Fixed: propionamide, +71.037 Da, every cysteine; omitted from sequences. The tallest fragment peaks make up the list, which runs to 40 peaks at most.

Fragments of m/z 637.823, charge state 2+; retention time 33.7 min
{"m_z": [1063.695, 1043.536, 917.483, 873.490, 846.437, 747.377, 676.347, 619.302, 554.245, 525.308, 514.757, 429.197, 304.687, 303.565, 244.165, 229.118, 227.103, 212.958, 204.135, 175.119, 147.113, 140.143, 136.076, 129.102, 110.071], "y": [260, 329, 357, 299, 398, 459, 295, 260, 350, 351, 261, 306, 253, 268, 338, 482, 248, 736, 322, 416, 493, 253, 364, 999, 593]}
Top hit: LDEAVAEAHLGK and a sodium ion in place of a proton (+21.982 Da), position not fixed by the fragments, 90%
Measured neutral mass: 1273.631 Da
Assigned peaks:
imm(H)	110.07
y1-H2O	129.10
y1	147.11
y2	204.14
b2	229.12
b4	429.20
y10-H2O^2	514.76
y5	525.31
y6	676.35
y7	747.38
y8	846.44
y9	917.48

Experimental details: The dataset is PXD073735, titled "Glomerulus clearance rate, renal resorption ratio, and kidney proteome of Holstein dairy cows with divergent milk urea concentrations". Biological source: Bos taurus. Recorded for this sample: strain: German Holstein; material: kidney cortex and medulla; medium: total mixed ration, 15% crude protein. Enzyme: trypsin. What were the spectra measured on? Q Exactive HF.